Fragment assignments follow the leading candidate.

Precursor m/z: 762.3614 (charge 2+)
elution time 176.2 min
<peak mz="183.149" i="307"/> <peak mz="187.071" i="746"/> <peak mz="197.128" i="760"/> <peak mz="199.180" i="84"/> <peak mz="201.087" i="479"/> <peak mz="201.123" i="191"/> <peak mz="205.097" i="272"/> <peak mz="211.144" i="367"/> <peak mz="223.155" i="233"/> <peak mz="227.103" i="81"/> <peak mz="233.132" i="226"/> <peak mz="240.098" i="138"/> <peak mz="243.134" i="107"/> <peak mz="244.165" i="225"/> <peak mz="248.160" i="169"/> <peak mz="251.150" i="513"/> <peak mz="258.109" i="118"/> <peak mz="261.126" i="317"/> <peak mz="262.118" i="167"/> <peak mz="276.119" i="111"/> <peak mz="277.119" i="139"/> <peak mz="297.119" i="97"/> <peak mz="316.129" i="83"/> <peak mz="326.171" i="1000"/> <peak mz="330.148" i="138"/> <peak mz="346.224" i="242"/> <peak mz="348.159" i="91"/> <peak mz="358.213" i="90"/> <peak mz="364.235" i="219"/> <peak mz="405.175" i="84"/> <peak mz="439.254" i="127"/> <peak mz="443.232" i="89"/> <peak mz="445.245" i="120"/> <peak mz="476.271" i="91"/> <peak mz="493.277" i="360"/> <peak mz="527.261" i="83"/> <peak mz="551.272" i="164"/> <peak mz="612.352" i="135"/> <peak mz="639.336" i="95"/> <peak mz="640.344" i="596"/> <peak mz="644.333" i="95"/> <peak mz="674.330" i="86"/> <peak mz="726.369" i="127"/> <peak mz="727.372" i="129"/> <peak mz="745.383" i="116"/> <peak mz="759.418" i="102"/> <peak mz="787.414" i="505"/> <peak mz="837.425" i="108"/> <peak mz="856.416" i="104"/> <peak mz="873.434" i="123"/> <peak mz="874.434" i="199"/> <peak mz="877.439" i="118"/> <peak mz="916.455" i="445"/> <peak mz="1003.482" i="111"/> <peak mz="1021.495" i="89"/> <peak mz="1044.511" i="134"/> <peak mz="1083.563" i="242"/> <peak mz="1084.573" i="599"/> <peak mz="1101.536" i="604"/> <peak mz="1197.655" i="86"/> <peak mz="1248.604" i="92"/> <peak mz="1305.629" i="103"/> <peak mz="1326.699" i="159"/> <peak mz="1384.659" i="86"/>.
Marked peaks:
276.12 y3 +GEA
251.15 b2 +HL
364.24 b3 +I
493.28 b4 +E
640.34 b5 +F
787.41 b6 +F
916.46 b7 +E
1044.51 b8 +Q
1101.54 b9 +G
551.27 b9++
1248.60 b10 +F
1305.63 b11 +G
201.09 y2-H2O
258.11 y3-H2O
405.18 y4-H2O
346.22 b3-H2O
223.16 a2
612.35 a5
759.42 a6
262.12 int GFG
Interpretation: HLIEFFEQGFGEA, 99%
Modifications: none
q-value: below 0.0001
Protein: Phosphocarrier protein HPr (ptsH, Q8KAF1)
Location: 76-88
Species: Chlorobaculum tepidum
Observed mass: 1522.708 Da
Order not shown by the fragments: H1-L2, E12-A13

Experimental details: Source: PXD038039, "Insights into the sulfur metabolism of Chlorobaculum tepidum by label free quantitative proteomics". The sample under study is from Chlorobaculum tepidum TLS. Recorded for this sample: material: whole cell lysate; time: 40 hours post incubation. Digestion was done with trypsin. Precursors were fragmented using HCD.